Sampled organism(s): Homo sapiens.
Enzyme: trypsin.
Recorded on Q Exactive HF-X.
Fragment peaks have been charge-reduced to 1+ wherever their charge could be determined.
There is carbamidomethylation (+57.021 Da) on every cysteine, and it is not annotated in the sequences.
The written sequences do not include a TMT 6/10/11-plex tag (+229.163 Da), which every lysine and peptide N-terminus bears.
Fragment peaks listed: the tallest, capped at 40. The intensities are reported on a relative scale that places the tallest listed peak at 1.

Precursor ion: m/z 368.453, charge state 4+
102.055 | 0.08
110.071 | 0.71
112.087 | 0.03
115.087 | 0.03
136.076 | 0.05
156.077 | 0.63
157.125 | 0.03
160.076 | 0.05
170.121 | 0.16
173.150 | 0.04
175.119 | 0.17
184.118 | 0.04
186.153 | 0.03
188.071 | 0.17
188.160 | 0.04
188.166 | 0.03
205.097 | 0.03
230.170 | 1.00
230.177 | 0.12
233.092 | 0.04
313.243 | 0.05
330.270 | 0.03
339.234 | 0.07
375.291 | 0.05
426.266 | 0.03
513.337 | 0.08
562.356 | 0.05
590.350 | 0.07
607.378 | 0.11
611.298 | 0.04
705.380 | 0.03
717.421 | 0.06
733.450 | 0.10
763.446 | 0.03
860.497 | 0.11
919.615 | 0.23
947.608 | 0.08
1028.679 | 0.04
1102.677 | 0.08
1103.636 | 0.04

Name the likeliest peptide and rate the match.
HEDPCAKR
Match probability: 98%

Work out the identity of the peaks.
ion	m/z
y1 +R	175.119
y4 +CAK	763.446
y5 +P	860.497
b1 2+ +H	184.118
b3 +ED	611.298
a1	339.234
immonium E	102.055
immonium H	110.071
immonium R-NH3	112.087
tag ion	230.170

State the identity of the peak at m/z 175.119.
The m/z 175.119 peak is y1, meaning the last residue (R), charge 1+.

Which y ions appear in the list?
y1, y4 and y5.